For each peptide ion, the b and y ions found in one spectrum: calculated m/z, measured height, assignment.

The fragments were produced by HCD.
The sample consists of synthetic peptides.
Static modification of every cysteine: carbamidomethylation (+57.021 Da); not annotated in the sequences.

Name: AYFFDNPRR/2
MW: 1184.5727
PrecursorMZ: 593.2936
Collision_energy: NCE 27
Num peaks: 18
175.1190 26 y1
235.1077 21 b2
271.6615 100 y4 2+
329.1750 2 y5 2+
331.2201 1 y2
382.1761 14 b3
402.7092 4 y6 2+
428.2728 5 y3
476.2434 17 y7 2+
529.2446 2 b4
542.3157 39 y4
557.7751 7 y8 2+
644.2715 14 b5
657.3427 4 y5
758.3144 1 b6
804.4111 5 y6
951.4796 4 y7
1011.4683 14 b8

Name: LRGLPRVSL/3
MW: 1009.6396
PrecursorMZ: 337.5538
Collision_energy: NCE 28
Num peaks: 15
132.1019 16 y1
164.1106 1 b3 2+
219.1339 8 y2
269.1790 1 b5 2+
270.1924 6 b2
286.1818 8 y5 2+
318.2024 1 y3
327.2139 19 b3
347.2296 69 b6 2+
396.7638 13 b7 2+
440.2798 100 b8 2+
449.2851 3 y8 2+
474.3035 10 y4
571.3562 60 y5
792.5203 1 b7

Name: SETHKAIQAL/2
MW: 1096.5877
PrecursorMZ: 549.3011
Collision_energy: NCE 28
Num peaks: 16
132.1019 78 y1
203.1390 85 y2
217.0819 82 b2
331.1976 26 y3
390.7400 17 y7 2+
441.2638 94 y8 2+
448.2352 80 b8 2+
455.1885 16 b4
483.7538 100 b9 2+
583.2834 32 b5
643.4138 40 y6
654.3206 67 b6
767.4046 93 b7
780.4727 38 y7
881.5203 48 y8
895.4632 71 b8

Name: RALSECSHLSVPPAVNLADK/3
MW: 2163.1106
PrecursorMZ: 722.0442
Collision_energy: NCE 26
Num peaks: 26
147.1128 7 y1
262.1397 4 y2
333.1768 2 y3
414.2347 2 y8 2+
446.2609 1 y4
462.7611 38 y9 2+
471.2165 39 b8 2+
527.7585 33 b9 2+
560.3038 1 y5
571.2746 50 b10 2+
620.8088 38 b11 2+
669.3351 5 b12 2+
753.3801 5 b14 2+
802.9143 4 b15 2+
804.3669 6 b7
827.4622 10 y8
859.9358 4 b16 2+
916.4778 2 b17 2+
924.5149 100 y9
941.4258 6 b8
951.9963 4 b18 2+
1009.5098 4 b19 2+
1023.5833 8 y10
1110.6154 20 y11
1223.6995 5 y12
1240.6102 21 b11

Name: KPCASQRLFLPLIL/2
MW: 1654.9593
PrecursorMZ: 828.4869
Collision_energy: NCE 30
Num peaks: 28
132.1019 2 y1
226.1550 10 b2
245.1860 16 y2
358.2700 1 y3
386.1856 2 b3
414.7109 1 b7 2+
455.3228 32 y4
457.2228 2 b4
471.2529 1 b8 2+
544.2548 1 b5
544.7871 9 b9 2+
568.4069 5 y5
601.3292 39 b10 2+
649.8555 33 b11 2+
672.3134 1 b6
706.3976 100 b12 2+
762.9396 79 b13 2+
764.4395 5 y13 2+
941.4985 2 b8
984.6605 1 y8
1088.5670 7 b9
1112.7190 1 y9
1199.7511 4 y10
1201.6510 29 b10
1270.7882 3 y11
1411.7878 3 b12
1430.8188 3 y12
1527.8716 1 y13

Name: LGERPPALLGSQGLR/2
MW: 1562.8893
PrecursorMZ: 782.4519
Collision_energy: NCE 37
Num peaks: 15
171.1128 14 b2
175.1190 28 y1
300.1554 6 b3
456.2565 52 b4
554.8273 36 y11 2+
617.3365 6 y6
632.8779 23 y12 2+
730.4206 8 y7
834.4832 8 b8
843.5047 8 y8
1004.5887 10 b10
1011.5945 22 y10
1091.6207 17 b11
1108.6473 100 y11
1276.7008 8 b13